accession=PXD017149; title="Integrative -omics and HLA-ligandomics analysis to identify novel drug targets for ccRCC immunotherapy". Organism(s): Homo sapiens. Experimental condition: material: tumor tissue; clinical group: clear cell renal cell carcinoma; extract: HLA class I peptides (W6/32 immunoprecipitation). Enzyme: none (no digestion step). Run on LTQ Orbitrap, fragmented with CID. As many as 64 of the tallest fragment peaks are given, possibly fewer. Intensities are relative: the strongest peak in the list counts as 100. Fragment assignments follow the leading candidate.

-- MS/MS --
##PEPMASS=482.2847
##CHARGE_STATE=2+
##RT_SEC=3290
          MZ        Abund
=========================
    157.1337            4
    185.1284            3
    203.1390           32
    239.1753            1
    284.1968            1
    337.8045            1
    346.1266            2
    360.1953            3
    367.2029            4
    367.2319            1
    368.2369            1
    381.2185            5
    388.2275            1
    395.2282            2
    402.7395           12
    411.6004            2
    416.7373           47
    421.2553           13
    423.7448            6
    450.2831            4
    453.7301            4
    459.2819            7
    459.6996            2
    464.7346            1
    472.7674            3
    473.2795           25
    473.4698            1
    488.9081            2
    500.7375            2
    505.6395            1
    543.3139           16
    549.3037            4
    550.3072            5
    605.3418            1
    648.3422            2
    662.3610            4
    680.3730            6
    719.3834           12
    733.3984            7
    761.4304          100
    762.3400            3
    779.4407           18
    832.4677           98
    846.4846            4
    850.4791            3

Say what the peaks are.
b8: 761.4304
b9: 832.4677
b9^2+: 416.7373
y2: 203.1390
p-18^2+: 473.2795
y8: 779.4407
y6: 543.3139
b4: 421.2553
y7: 680.3730
b8^2+: 381.2185
a2: 157.1337
b7: 662.3610
y9: 850.4791
b2: 185.1284
b3: 284.1968
b6: 605.3418

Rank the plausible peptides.
LAVHPSGVAL
Est. probability: 0.99